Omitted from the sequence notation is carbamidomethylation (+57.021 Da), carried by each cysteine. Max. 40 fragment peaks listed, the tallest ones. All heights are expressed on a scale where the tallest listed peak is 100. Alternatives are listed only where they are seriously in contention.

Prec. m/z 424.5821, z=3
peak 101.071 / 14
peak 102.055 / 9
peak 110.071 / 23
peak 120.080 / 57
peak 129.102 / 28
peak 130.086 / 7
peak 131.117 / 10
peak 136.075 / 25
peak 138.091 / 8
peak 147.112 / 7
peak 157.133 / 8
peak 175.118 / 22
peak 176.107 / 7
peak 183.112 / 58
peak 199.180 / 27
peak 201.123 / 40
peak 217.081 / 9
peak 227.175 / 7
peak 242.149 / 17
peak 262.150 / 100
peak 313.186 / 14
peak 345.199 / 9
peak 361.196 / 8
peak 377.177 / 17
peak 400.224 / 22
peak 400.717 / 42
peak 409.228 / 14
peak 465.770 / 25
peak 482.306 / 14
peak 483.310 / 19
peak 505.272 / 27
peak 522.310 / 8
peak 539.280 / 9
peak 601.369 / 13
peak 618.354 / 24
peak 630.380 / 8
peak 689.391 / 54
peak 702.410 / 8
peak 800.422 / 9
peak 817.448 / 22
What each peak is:
101.07,Q immonium
102.06,a1
175.12,y1
199.18,internal LL-28
201.12,a2
227.18,internal LL
242.15,internal LQ
262.15,y2
313.19,internal LQA
345.20,y6^2
377.18,y3
400.22,y7-18^2
400.72,y7-17^2
409.23,y7^2
465.77,y8^2
505.27,y4
522.31,y9^2
618.35,y5
689.39,y6
800.42,y7-17
817.45,y7
Possible sequences:
1) EVLLQAIKDSR 99%
Chemical formula: C55H98N16O18
Bond coverage: 9 of 10
Observed mass: 1270.724 Da

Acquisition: Organism: Mytilus edulis. Sample details: material: digestive gland mitochondria; extract: phosphoprotein enrichment; treatment: hypoxia-reoxygenation (10 min anoxia, 15 min reoxygenation). For digestion, trypsin was used. Acquired on Q Exactive.